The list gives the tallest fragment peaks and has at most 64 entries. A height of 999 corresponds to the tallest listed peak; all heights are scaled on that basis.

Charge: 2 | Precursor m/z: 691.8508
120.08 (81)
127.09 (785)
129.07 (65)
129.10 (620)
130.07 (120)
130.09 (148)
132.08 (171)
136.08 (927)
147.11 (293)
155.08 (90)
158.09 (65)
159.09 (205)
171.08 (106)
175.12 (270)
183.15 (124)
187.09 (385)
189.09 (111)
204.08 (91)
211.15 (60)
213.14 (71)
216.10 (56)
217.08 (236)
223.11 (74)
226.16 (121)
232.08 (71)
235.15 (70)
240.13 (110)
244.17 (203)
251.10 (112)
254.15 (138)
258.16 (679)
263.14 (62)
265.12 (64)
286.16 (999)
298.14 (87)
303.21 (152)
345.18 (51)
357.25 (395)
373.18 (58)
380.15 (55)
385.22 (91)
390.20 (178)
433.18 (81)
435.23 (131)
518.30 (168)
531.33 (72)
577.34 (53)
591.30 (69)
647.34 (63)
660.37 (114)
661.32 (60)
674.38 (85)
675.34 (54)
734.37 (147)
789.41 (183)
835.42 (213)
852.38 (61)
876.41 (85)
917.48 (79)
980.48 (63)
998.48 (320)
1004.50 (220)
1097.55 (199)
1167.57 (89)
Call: VWVYTSEKNEK 99%
Modifications: none
Formula: C63H95N15O20
Error: -0.5 ppm
Intensity explained: 52%
Neutral mass: 1381.687 Da
Residues whose order the peaks leave open: V1-W2, N9-E10
Assigned peaks: y1-H2O (129.10), y1-NH3 (130.09), imm. Y (136.08), y1 (147.11), imm. W (159.09), TS-H2O internal (171.08), TS internal (189.09), SE internal (217.08), VY-CO internal (235.15), a2 (258.16), VY internal (263.14), YT internal (265.12), b2 (286.16), SEK internal (345.18), y3-NH3 (373.18), b3 (385.22), y3 (390.20), y4 (518.30), y5 (647.34), y6 (734.37), y7 (835.42), y8 (998.48), y9 (1097.55)

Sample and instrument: Proteins were digested with trypsin. Spectrometer: Q Exactive.